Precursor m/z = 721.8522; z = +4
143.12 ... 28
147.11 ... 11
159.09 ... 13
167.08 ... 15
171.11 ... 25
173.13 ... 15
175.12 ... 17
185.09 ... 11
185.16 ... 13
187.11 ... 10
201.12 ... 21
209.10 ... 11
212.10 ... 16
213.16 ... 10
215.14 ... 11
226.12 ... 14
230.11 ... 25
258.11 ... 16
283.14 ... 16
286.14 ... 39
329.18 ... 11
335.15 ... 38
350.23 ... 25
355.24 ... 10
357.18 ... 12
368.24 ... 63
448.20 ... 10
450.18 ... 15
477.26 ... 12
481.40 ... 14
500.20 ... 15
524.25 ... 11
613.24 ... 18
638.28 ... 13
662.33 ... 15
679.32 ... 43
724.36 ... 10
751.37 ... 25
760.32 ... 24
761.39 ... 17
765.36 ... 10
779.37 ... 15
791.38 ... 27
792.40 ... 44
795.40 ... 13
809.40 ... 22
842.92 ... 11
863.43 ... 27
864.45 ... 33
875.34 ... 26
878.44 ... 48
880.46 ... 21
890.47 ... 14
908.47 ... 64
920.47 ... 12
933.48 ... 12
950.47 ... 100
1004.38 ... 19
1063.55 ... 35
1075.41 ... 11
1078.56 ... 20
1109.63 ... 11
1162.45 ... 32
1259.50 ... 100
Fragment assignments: 477.26 (y4), 679.32 (y6), 792.40 (y7), 863.43 (y8), 950.47 (y9), 171.11 (b2), 286.14 (b3), 357.18 (b4), 1063.55 (b11), 209.10 (y2-H2O), 143.12 (a2), 329.18 (a4), 258.11 (ADA internal), 283.14 (PNA internal)
Assignment: VADALTNAVAHVDDM(+15.99)PNALSALSDLHAH, 60% or VADALTNAVAHVDDMP(+15.99)NALSALSDLHAH, 25%
The peaks do not settle the modification site.
Taxon: Homo sapiens
Precursor neutral mass: 2883.380 Da

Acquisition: Sample: Homo sapiens. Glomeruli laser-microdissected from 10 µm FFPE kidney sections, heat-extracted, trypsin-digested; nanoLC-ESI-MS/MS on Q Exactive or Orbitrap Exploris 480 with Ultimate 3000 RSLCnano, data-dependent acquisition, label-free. For digestion, trypsin was used.